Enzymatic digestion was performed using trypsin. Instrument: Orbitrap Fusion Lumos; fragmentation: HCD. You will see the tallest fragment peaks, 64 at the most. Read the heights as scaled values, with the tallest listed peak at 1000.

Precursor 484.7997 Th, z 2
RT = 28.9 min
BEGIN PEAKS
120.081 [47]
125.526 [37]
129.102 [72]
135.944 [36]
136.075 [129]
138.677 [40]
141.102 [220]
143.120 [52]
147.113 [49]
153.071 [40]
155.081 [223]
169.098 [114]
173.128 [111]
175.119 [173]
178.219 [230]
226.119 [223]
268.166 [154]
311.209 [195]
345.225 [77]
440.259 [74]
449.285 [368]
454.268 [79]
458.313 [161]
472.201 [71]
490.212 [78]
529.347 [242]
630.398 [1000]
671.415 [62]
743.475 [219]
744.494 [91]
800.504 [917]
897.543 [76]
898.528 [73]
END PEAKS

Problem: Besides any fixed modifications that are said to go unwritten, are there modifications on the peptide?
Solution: No modifications to list.

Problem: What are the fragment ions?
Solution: 141.102 a2; 155.081 internal-PG; 169.098 b2; 175.119 y1; 226.119 b3; 268.166 internal-PGI; 345.225 y3; 440.259 b5; 449.285 y9++; 458.313 y4; 529.347 y5; 630.398 y6; 743.475 y7; 800.504 y8; 897.543 y9

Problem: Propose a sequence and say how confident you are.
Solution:
- APGITAIAVR (0.99)